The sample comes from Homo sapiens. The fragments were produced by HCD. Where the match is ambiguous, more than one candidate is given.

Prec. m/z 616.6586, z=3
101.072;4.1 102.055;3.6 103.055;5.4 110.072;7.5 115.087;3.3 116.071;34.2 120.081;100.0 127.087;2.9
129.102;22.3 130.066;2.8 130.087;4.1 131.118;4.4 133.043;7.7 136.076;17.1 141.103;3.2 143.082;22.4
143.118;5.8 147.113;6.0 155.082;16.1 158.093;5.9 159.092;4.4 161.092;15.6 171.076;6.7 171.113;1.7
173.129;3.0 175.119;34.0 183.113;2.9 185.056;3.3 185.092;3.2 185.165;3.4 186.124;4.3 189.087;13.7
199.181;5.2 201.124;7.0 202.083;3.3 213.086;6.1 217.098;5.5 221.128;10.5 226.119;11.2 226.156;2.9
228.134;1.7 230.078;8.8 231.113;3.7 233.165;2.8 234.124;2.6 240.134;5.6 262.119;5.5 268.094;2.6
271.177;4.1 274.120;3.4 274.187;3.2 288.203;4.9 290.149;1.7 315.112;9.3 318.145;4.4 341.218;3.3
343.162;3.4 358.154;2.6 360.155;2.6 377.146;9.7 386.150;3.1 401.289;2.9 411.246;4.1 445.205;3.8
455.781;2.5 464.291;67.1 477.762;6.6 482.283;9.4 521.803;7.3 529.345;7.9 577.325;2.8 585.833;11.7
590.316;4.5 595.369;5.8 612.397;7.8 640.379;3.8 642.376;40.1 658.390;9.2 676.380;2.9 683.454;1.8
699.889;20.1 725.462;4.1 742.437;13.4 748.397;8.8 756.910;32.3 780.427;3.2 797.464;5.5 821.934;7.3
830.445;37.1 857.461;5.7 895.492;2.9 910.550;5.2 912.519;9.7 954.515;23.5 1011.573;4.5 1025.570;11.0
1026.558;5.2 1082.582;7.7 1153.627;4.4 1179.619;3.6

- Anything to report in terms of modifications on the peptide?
  Nope.

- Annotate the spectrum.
  - imm. Q, 101.072
- imm. E, 102.055
- imm. F, 120.081
- y1-NH3, 158.093
- a2, 161.092
- b2-H2O, 171.076
- y1, 175.119
- b2, 189.087
- int(ND-CO), 202.083
- int(ND), 230.078
- int(FN-CO), 234.124
- int(FN), 262.119
- y2-NH3, 271.177
- y2, 288.203
- b3-H2O, 318.145
- int(NDL), 343.162
- int(FND), 377.146
- y3, 401.289
- y7-NH3²⁺, 455.781
- y7²⁺, 464.291
- y8²⁺, 521.803
- y4, 529.345
- y9-NH3²⁺, 577.325
- y9²⁺, 585.833
- y5-H2O, 640.379
- y10²⁺, 642.376
- y5, 658.390
- y11²⁺, 699.889
- y12-NH3²⁺, 748.397
- y12²⁺, 756.910
- y6-NH3, 797.464
- y13-NH3²⁺, 821.934
- y13²⁺, 830.445
- y7-NH3, 910.550
- y8-NH3, 1025.570
- y9-NH3, 1153.627

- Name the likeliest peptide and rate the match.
  STFNDLQDLREQILR
Estimated probability: 0.99

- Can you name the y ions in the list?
  y1, y2, y3, y4, y5, y7, y8, y9, y10, y11, y12 and y13.

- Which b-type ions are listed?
  b2.